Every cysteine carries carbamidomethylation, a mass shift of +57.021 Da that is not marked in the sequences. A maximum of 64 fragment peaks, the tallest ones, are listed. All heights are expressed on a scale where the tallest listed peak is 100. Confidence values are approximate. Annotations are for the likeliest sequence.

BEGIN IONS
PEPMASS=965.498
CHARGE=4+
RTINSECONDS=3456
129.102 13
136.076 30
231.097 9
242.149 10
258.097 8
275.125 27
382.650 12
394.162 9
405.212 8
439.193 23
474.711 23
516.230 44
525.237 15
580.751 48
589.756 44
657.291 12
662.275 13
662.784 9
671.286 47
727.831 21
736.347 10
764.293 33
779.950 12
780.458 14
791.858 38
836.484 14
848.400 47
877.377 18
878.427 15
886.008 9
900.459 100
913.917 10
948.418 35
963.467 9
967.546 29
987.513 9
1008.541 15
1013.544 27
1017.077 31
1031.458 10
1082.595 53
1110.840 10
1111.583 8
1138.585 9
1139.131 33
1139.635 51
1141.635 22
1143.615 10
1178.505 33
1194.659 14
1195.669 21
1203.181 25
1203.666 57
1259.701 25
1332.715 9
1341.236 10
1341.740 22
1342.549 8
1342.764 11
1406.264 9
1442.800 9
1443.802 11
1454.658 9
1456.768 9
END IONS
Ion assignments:
- 900.459: y8
- 1013.544: y9 +I
- 1141.635: y10 +K
- 1341.740: y12 +SI
- 1442.800: y13 +T
- 836.484: y15^2+ +TK
- 886.008: y16^2+ +V
- 967.546: y17^2+ +Y
- 1017.077: y18^2+ +V
- 1082.595: y19^2+ +M
- 1139.131: y20^2+ +L
- 1259.701: y22^2+ +LQ
- 1341.236: y23^2+ +Y
- 275.125: b2 +HH
- 764.293: b7
- 382.650: b7^2+
- 877.377: b8 +L
- 439.193: b8^2+
- 948.418: b9 +A
- 474.711: b9^2+
- 525.237: b10^2+ +T
- 1178.505: b11 +E
- 589.756: b11^2+
- 671.286: b12^2+ +Y
- 1454.658: b13 +L
- 727.831: b13^2+
- 791.858: b14^2+ +Q
- 848.400: b15^2+ +L
- 913.917: b16^2+ +M
- 129.102: y1-H2O
- 1194.659: y21-NH3^2+
- 1332.715: y23-NH3^2+
- 1031.458: b10-H2O
- 516.230: b10-H2O^2+
- 580.751: b11-H2O^2+
- 662.275: b12-H2O^2+
- 231.097: ET internal
- 242.149: LQ internal
- 394.162: TEY internal
- 405.212: YLQ internal
- 136.076: Imm-Y
- 1139.635: y20^2+ isotope
- 1443.802: y13 isotope
Best match: HHETSGDLATEYLQLMVYVTKTSIKIPSSHTLMK (confidence 99%)
Modifications: none | Explained intensity: 79% | Protein match: Tumor necrosis factor ligand superfamily member 11 (TNFSF11, O14788) | Protein positions: 224-257 | Precursor neutral mass: 3857.963 Da

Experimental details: Organism of origin: Homo sapiens. Proteins were proteolysed with trypsin. Fragmentation used: HCD.